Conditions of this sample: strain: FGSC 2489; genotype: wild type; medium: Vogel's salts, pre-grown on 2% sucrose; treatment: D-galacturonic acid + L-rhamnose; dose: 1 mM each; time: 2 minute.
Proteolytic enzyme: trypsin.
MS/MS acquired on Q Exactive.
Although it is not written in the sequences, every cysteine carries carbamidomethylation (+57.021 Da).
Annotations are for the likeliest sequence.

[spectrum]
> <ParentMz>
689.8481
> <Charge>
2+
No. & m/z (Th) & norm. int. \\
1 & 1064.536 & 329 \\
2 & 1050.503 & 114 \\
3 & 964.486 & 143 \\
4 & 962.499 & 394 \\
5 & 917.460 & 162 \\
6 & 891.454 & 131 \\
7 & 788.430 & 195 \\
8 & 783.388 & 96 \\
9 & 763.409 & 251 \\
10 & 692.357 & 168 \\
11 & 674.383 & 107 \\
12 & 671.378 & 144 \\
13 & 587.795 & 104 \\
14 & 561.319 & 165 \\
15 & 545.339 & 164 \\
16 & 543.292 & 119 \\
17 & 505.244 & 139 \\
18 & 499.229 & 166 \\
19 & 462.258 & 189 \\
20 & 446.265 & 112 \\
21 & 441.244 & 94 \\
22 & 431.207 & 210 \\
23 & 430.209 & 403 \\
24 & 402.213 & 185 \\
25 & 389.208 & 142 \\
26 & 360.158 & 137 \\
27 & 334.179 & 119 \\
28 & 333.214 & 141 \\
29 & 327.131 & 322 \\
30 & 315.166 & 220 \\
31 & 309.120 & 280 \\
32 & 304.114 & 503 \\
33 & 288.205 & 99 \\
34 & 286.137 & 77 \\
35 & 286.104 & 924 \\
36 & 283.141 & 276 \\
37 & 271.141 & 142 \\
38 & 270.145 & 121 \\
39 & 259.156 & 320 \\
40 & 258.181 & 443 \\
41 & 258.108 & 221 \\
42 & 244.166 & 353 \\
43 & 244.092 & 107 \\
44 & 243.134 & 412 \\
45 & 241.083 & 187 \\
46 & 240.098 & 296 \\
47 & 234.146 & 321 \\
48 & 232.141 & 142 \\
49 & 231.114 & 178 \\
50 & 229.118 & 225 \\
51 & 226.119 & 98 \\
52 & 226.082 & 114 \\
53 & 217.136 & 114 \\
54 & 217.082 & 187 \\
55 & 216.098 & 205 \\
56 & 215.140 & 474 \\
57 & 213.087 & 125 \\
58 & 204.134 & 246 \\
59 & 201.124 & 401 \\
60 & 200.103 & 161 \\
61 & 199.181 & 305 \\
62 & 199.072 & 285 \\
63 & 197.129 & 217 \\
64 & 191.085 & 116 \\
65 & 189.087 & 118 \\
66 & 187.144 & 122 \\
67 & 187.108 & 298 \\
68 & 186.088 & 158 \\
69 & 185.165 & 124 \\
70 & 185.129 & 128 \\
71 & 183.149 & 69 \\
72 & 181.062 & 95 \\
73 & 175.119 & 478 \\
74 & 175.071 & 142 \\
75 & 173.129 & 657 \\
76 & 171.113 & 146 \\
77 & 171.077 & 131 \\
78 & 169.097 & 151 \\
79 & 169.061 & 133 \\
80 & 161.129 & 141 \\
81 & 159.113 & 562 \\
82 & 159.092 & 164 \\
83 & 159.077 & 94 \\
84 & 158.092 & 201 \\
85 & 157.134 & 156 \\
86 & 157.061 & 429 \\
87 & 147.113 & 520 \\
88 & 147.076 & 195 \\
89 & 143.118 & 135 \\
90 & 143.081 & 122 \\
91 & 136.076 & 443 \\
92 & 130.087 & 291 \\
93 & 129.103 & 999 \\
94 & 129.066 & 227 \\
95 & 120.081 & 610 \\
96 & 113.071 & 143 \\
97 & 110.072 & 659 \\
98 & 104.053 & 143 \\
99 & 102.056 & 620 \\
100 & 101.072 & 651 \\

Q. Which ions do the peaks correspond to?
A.
y1: 175.119
y2: 232.141
y5: 545.339
y6: 674.383
y7: 788.430
y8: 917.460
y9: 1064.536
b2: 187.108
b3: 315.166
y1-NH3: 158.092
y10-H2O++: 587.795
b2-H2O: 169.097
a2: 159.113
Imm-Q: 101.072
Imm-E: 102.056
Imm-F: 120.081

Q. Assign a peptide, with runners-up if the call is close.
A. SVQFENESLLGR
Posterior probability: 0.99
Could also be: -